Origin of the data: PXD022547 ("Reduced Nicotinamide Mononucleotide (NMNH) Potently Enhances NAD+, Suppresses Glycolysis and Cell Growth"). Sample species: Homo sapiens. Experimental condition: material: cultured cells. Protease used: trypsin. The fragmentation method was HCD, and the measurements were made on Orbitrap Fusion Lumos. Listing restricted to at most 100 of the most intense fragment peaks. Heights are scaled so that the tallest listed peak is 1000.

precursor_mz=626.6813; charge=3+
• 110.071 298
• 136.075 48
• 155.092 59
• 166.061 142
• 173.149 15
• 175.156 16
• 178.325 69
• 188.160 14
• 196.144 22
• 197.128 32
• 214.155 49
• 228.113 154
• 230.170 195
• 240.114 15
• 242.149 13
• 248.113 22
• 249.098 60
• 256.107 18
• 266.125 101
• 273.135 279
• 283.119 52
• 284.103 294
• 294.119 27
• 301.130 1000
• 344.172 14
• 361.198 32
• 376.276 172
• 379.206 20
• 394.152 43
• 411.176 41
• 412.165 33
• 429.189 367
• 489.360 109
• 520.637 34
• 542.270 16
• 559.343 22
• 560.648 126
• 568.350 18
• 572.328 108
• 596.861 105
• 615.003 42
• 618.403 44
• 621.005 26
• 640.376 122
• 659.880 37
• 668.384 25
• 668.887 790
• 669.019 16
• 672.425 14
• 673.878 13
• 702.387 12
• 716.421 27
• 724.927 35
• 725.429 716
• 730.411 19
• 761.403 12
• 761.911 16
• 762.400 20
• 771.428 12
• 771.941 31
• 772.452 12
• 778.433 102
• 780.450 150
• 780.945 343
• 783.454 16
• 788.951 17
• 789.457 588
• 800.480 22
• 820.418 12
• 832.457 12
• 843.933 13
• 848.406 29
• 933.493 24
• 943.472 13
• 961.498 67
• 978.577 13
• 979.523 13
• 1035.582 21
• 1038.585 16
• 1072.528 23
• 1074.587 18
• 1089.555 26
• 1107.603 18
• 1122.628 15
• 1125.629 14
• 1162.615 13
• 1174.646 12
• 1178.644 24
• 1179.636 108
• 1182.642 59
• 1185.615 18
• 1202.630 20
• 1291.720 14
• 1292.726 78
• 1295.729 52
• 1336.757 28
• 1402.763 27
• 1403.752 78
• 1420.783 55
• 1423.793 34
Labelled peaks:
301.130  b(2)
668.887  y(8)(2+)
725.429  y(9)(2+)
789.457  y(10)(2+)
429.189  b(3)
780.945  y(10)-NH3(2+)
110.071  Imm-H
273.135  a(2)
230.170  cleaved tag
376.276  y(1)
780.450  y(10)-H2O(2+)
640.376  y(7)(2+)
489.360  y(2)
572.328  y(11)(3+)
596.861  y(6)(2+)
778.433  y(4)
266.125  internal HQ
283.119  b(2)-H2O
214.155  internal QI-CO
136.075  Imm-Y
618.403  y(3)
411.176  b(3)-H2O
659.880  y(8)-H2O(2+)
412.165  b(3)-NH3
1336.757  y(8)
716.421  y(9)-H2O(2+)
621.005  precursor-NH3(3+)
559.343  y(5)-H2O(2+)
568.350  y(5)(2+)
542.270  b(4)
242.149  internal QI
761.403  y(4)-NH3
Peptide call: YHQIGSGK(tmt)C(cam)EIK(tmt) (high)
Chemical formula: C77[13C]8H138N20[15N]2O23S; Calculated monoisotopic mass: 1877.0235 Da; Explained intensity: 71%; Cleavages seen: 11 of 11; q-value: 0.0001